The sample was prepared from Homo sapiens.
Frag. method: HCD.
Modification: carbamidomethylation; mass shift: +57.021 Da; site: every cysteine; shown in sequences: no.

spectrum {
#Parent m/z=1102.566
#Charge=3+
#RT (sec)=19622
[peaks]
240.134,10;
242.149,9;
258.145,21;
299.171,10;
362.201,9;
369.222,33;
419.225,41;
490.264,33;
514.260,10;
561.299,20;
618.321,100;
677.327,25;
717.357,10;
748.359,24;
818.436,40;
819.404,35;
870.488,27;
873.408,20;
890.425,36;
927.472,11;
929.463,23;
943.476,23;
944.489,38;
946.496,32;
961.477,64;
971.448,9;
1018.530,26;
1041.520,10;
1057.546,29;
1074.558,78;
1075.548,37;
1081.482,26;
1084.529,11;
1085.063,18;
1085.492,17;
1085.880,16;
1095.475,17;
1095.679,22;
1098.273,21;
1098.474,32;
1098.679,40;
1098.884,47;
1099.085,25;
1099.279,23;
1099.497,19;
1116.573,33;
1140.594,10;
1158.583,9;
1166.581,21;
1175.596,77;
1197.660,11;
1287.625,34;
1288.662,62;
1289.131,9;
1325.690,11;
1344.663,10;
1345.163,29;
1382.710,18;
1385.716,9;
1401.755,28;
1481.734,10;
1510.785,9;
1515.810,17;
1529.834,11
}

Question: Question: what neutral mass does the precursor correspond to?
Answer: It is 3304.676 Da, since (m/z − 1.00728) × 3 gives that value.

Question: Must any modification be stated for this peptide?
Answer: None to report.

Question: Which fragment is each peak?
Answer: 362.201 = y3 | 419.225 = y4 | 490.264 = y5 | 561.299 = y6 | 618.321 = y7 | 818.436 = y9 | 946.496 = y10 | 1175.596 = y12 | 1288.662 = y13 | 1401.755 = y14 | 1515.810 = y15 | 1116.573 = y21^2+ | 258.145 = b3 | 514.260 = b5 | 677.327 = b6 | 748.359 = b7 | 819.404 = b8 | 890.425 = b9 | 961.477 = b10 | 1074.558 = b11 | 1385.716 = b14 | 929.463 = y10-17 | 1158.583 = y12-17 | 240.134 = b3-18 | 873.408 = b9-17 | 943.476 = b10-18 | 1057.546 = b11-17 | 242.149 = int IQ | 299.171 = int GIQ | 717.357 = int PTLYNQ

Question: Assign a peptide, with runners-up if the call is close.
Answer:
* SGIQQYAAAALPTLYNQNLLTQQSIGAAGSQK | 0.90